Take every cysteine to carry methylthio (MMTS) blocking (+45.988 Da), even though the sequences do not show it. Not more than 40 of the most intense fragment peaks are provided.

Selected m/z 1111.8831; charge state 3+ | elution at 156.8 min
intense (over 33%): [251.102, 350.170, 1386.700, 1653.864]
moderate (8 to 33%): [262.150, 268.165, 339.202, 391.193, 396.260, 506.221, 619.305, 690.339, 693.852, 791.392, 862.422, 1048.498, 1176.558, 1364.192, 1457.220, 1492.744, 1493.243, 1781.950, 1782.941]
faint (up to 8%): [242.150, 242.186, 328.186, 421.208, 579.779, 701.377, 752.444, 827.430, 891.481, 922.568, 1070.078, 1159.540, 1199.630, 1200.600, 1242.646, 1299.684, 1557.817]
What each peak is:
262.150: y2 +SR
391.193: y3 +E
506.221: y4 +D
619.305: y5 +I
690.339: y6 +A
791.392: y7 +T
862.422: y8 +A
1048.498: y9 +W
1176.558: y10 +Q
1386.700: y12 +PI
693.852: y12(2+)
1653.864: y15 +PAV
827.430: y15(2+)
1781.950: y16 +K
891.481: y16(2+)
1242.646: y23(2+)
1364.192: y25(2+) +NE
1457.220: y27(2+) +GE
1492.744: y28(2+) +A
251.102: b2 +SY
350.170: b3 +V
421.208: b4 +A
1159.540: y10-NH3
579.779: y10-H2O(2+)
242.150: internal IQ
242.186: internal LK
268.165: internal PAV
339.202: internal PIQ
396.260: internal KPAV
1493.243: y28(2+) M+1
1782.941: y16 M+1
Peptide call: SYVAGENESSATGWLKPAVPIQWATAIDESR (confidence 99%)
Mods: none; Calculated monoisotopic mass: 3332.6313 Da; Intensity explained: 94%; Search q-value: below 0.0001

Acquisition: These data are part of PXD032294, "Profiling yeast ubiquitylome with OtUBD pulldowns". In terms of species, the sample is from Saccharomyces cerevisiae. Sample conditions: material: whole cell lysate, affinity pulldown eluate; medium: YPD; time: mid-exponential phase. Proteolysis: trypsin. Spectra were acquired on Q Exactive.